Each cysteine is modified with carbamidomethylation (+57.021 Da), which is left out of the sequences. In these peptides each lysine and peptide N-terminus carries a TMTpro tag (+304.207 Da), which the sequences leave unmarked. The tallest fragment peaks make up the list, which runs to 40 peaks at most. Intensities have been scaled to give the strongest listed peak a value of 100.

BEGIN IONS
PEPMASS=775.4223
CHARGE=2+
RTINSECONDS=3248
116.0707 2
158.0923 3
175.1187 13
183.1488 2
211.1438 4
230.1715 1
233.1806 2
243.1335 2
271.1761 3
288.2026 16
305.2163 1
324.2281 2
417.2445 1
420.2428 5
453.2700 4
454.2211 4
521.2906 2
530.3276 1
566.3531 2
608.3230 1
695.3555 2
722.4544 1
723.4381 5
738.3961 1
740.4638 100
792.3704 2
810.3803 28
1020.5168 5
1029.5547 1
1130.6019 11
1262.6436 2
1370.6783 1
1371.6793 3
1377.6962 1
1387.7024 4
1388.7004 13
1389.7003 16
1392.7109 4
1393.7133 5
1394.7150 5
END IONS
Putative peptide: DTSSDPLLELR (very high)
PTMs: only the fixed ones; Chemical formula: C60[13C]7H113N15[15N]2O24; Precursor mass error: -1.3 ppm; Matched intensity: 78%; Bonds covered: 9 of 10; Protein match: WD repeat-containing protein 74 (WDR74, Q6RFH5); Position in protein: 118-128; Neutral mass: 1548.830 Da
Assigned peaks:
mz,ion
175.12,y1
288.20,y2
417.24,y3
530.33,y4
740.46,y6
1029.55,y9
1130.60,y10
420.24,b1
521.29,b2
608.32,b3
695.36,b4
810.38,b5
1020.52,b7
1262.64,b9
158.09,y1-NH3
271.18,y2-NH3
722.45,y6-H2O
723.44,y6-NH3
792.37,b5-H2O
183.15,internal-PL-CO
211.14,internal-PL
243.13,internal-LE
324.23,internal-PLL
453.27,internal-PLLE
566.35,internal-PLLEL
305.22,tag ion

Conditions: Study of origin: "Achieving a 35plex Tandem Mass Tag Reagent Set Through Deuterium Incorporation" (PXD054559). Sample source (organism): Homo sapiens. The sample: material: cells. Enzyme: trypsin. Peptide fragmentation: HCD.